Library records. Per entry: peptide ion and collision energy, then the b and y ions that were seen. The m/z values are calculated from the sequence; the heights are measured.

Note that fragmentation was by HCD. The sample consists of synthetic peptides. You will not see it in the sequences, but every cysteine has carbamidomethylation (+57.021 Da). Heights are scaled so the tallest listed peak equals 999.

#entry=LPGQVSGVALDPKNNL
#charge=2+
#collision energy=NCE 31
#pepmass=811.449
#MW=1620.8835
[211.144] 40 [b2]
[268.166] 40 [b3]
[360.188] 70 [y3]
[396.224] 160 [b4]
[488.283] 50 [y4]
[495.293] 140 [b5]
[582.325] 40 [b6]
[585.336] 999 [y5]
[639.346] 70 [b7]
[688.880] 30 [b14++]
[700.362] 50 [y6]
[738.414] 100 [b8]
[745.902] 30 [b15++]
[754.907] 130 [y15++]
[809.452] 100 [b9]
[813.446] 30 [y7]
[884.484] 60 [y8]
[922.536] 40 [b10]
[1037.563] 380 [b11]
[1040.573] 50 [y10]
[1127.605] 110 [y11]
[1226.674] 40 [y12]
[1411.754] 20 [y14]

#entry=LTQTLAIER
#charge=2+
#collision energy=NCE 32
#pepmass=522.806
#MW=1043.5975
[175.119] 170 [y1]
[215.139] 240 [b2]
[301.187] 30 [y5++]
[304.162] 160 [y2]
[343.198] 30 [b3]
[415.740] 30 [y7++]
[417.246] 250 [y3]
[444.245] 50 [b4]
[466.264] 20 [y8++]
[488.283] 639 [y4]
[601.367] 490 [y5]
[702.414] 999 [y6]
[830.473] 779 [y7]
[931.521] 230 [y8]

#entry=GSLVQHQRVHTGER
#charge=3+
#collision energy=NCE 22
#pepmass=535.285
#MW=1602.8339
[175.119] 110 [y1]
[258.145] 150 [b3]
[357.213] 150 [b4]
[427.733] 160 [y7++]
[453.749] 100 [b8++]
[462.231] 90 [y4]
[485.272] 50 [b5]
[491.762] 310 [y8++]
[503.283] 170 [b9++]
[560.292] 689 [y9++]
[571.812] 170 [b10++]
[599.290] 80 [y5]
[622.331] 210 [b6]
[624.321] 999 [y10++]
[673.855] 559 [y11++]
[698.358] 60 [y6]
[715.368] 160 [b13++]
[730.397] 160 [y12++]
[750.389] 60 [b7]

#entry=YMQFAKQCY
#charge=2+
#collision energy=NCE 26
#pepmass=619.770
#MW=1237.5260
[182.081] 180 [y1]
[295.111] 460 [b2]
[342.112] 290 [y2]
[408.689] 20 [y6++]
[423.170] 450 [b3]
[449.218] 20 [b7++]
[470.170] 140 [y3]
[472.718] 200 [y7++]
[529.233] 80 [b8++]
[538.239] 100 [y8++]
[570.238] 90 [b4]
[598.265] 420 [y4]
[641.275] 90 [b5]
[669.302] 609 [y5]
[769.370] 50 [b6]
[816.371] 999 [y6]
[897.429] 200 [b7]
[944.429] 809 [y7]
[1057.459] 100 [b8]
[1075.470] 190 [y8]

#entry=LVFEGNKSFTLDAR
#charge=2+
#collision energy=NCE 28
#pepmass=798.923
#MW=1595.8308
[175.119] 60 [y1]
[213.160] 250 [b2]
[246.156] 999 [y2]
[360.228] 90 [b3]
[361.183] 60 [y3]
[469.259] 10 [y8++]
[474.267] 40 [y4]
[489.271] 50 [b4]
[546.292] 30 [b5]
[554.791] 80 [y10++]
[575.315] 70 [y5]
[619.312] 120 [y11++]
[660.335] 30 [b6]
[692.846] 759 [y12++]
[722.383] 110 [y6]
[742.381] 140 [y13++]
[788.430] 40 [b7]
[809.415] 340 [y7]
[875.462] 40 [b8]
[937.510] 100 [y8]
[1022.531] 20 [b9]
[1051.553] 70 [y9]
[1108.575] 220 [y10]
[1236.662] 10 [b11]
[1237.617] 110 [y11]
[1351.689] 180 [b12]
[1384.686] 130 [y12]

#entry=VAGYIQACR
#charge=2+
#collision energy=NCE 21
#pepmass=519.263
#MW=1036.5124
[171.113] 477 [b2]
[175.119] 45 [y1]
[228.134] 159 [b3]
[324.168] 68 [y5++]
[335.150] 68 [y2]
[391.198] 250 [b4]
[405.700] 23 [y6++]
[406.187] 227 [y3]
[434.211] 204 [y7++]
[469.729] 227 [y8++]
[504.282] 159 [b5]
[534.245] 636 [y4]
[632.340] 45 [b6]
[647.329] 726 [y5]
[703.377] 23 [b7]
[810.393] 114 [y6]
[867.414] 999 [y7]
[938.451] 227 [y8]